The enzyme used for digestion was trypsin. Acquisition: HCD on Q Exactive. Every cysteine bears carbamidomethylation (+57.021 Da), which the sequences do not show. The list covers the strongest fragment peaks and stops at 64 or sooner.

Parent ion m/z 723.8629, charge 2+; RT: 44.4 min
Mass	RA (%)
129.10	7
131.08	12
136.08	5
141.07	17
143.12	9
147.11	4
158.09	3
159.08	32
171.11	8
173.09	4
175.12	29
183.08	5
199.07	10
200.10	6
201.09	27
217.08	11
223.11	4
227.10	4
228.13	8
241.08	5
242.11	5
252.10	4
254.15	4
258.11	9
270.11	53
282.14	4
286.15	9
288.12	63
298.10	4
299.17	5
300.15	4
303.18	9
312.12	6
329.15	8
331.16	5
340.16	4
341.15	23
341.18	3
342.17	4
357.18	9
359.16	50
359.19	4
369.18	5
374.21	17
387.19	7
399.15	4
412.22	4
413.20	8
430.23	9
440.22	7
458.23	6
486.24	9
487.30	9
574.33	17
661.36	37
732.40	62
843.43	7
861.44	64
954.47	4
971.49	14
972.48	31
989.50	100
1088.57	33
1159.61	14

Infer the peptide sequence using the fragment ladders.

The precursor's neutral mass is 1445.711 Da, given m/z 723.8629 and charge 2+.

With water plus a proton (19.018) as the starting point, the y ladder from the C-terminus reads:
y1 175.12: +156.10 = R
y2 303.18: +128.06 = Q
y3 374.21: +71.03 = A
y4 487.30: +113.09 = L/I
y5 574.33: +87.03 = S
y6 661.36: +87.03 = S
y7 732.40: +71.04 = A
y8 861.44: +129.04 = E
y9 989.50: +128.06 = Q
y10 1088.57: +99.07 = V
y11 1159.61: +71.04 = A
Subtracting the last y ion from MH+: 287.11 = maybe T + W; order not shown

Reading the b ions from the N-terminus, with a proton (1.007) as the start:
b2 159.08: +158.07 = maybe A + S, or G + T; order not shown
b3 288.12: +129.04 = E
b4 359.16: +71.04 = A
b5 458.23: +99.07 = V

These steps get as far as [158.07]EAVQEASSLAQR, leaving the gaps open. Any L could be I.

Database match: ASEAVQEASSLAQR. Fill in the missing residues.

The gap of 158.07 is AS, calculated 158.069.
Its calculated mass is 1445.711 Da, and the precursor gives 1445.711.

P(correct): 99%
Identified fragments:
  175.12 y_1
  303.18 y_2
  374.21 y_3
  487.30 y_4
  574.33 y_5
  661.36 y_6
  732.40 y_7
  861.44 y_8
  989.50 y_9
  1088.57 y_10
  1159.61 y_11
  159.08 b_2
  288.12 b_3
  359.16 b_4
  458.23 b_5
  158.09 y_1-NH3
  286.15 y_2-NH3
  357.18 y_3-NH3
  843.43 y_8-H2O
  971.49 y_9-H2O
  972.48 y_9-NH3
  486.24 y_9-H2O^2
  141.07 b_2-H2O
  270.11 b_3-H2O
  341.15 b_4-H2O
  440.22 b_5-H2O
  131.08 a_2
  331.16 a_4
  430.23 a_5
  143.12 internal-AV-CO
  171.11 internal-AV
  173.09 internal-EA-CO
  183.08 internal-EA-H2O
  199.07 internal-SE-H2O
  200.10 internal-AQ
  201.09 internal-EA
  217.08 internal-SE
  228.13 internal-VQ
  258.11 internal-QE
  282.14 internal-EAV-H2O
  299.17 internal-AVQ
  300.15 internal-EAV
  329.15 internal-QEA
  359.19 internal-ASSL
  387.19 internal-SEAV